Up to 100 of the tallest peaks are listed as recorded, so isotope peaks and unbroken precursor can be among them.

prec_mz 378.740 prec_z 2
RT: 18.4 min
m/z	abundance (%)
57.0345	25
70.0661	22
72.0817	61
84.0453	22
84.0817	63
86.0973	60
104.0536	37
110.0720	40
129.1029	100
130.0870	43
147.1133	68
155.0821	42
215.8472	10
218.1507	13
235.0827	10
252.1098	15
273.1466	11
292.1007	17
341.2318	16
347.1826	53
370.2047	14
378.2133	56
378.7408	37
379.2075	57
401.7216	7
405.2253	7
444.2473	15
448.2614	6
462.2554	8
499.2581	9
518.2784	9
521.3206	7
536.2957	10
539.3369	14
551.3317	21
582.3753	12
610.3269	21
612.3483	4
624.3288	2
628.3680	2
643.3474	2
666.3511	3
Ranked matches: {"KGQKPAK": "90%"}
Modifications: none
Calculated mass: 755.4654 Da
Matched intensity: 37%
Bond coverage: 3 of 6
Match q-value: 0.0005
Protein's organism: Plasmodium falciparum
Residues whose order the peaks leave open: G2-P5
Peak assignments: y1-H2O+ (129.10); y1+ (147.11); imm. K-NH3 (84.08); y1-NH3+ (130.09); prec++ (378.74); imm. Q-NH3 (84.05); imm. P (70.07); b5+ (539.34); y2+ (218.15); b5-H2O+ (521.32); y6+ (628.37)

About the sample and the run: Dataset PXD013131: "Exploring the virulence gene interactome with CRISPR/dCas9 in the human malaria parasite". The sample is from Plasmodium falciparum 3D7. Sample details: strain: 3D7. Protease: trypsin. The spectra come from Q Exactive HF-X, and fragmentation was by HCD.